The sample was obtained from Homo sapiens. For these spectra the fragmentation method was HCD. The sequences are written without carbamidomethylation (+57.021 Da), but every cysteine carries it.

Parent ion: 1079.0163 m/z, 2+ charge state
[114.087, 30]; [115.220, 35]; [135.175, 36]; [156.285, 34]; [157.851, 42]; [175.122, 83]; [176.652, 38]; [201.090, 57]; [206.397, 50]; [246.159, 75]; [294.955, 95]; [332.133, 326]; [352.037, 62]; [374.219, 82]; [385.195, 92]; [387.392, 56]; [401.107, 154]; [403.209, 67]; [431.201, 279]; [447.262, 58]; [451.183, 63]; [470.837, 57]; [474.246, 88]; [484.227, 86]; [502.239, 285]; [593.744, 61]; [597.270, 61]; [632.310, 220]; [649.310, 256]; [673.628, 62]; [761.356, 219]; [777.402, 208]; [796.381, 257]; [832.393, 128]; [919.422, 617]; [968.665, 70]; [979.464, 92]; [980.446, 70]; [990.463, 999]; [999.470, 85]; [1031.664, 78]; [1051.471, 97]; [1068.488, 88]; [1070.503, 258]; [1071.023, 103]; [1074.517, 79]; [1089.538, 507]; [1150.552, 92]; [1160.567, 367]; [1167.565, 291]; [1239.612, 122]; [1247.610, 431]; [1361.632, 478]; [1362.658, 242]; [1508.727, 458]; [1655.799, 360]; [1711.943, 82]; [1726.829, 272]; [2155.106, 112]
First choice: EAMVAFFNSAVASAEEEQAR, probable, 90%
Modified residues: none
Matched intensity: 77%
Backbone bonds with an ion: 17 of 19
Neutral mass: 2156.018 Da
Order taken from the database: E1-A2
Ion assignments:
[114.087, 30] [?]; [115.220, 35] [?]; [135.175, 36] [?]; [156.285, 34] [?]; [157.851, 42] [?]; [175.122, 83] [y(1)]; [176.652, 38] [?]; [201.090, 57] [b(2)]; [206.397, 50] [?]; [246.159, 75] [y(2)]; [294.955, 95] [?]; [332.133, 326] [b(3)]; [352.037, 62] [?]; [374.219, 82] [y(3)]; [385.195, 92] [?]; [387.392, 56] [?]; [401.107, 154] [?]; [403.209, 67] [a(4)]; [431.201, 279] [b(4)]; [447.262, 58] [?]; [451.183, 63] [?]; [470.837, 57] [?]; [474.246, 88] [a(5)]; [484.227, 86] [b(5)-H2O]; [502.239, 285] [b(5)]; [593.744, 61] [?]; [597.270, 61] [?]; [632.310, 220] [y(5)]; [649.310, 256] [b(6)]; [673.628, 62] [?]; [761.356, 219] [y(6)]; [777.402, 208] [?]; [796.381, 257] [b(7)]; [832.393, 128] [y(7)]; [919.422, 617] [y(8)]; [968.665, 70] [?]; [979.464, 92] [?]; [980.446, 70] [b(9)-NH3]; [990.463, 999] [y(9)]; [999.470, 85] [?]; [1031.664, 78] [?]; [1051.471, 97] [b(10)-NH3]; [1068.488, 88] [b(10)]; [1070.503, 258] [prec-NH3²⁺]; [1071.023, 103] [?]; [1074.517, 79] [?]; [1089.538, 507] [y(10)]; [1150.552, 92] [b(11)-NH3]; [1160.567, 367] [y(11)]; [1167.565, 291] [b(11)]; [1239.612, 122] [?]; [1247.610, 431] [y(12)]; [1361.632, 478] [y(13)]; [1362.658, 242] [?]; [1508.727, 458] [y(14)]; [1655.799, 360] [y(15)]; [1711.943, 82] [?]; [1726.829, 272] [y(16)]; [2155.106, 112] [?]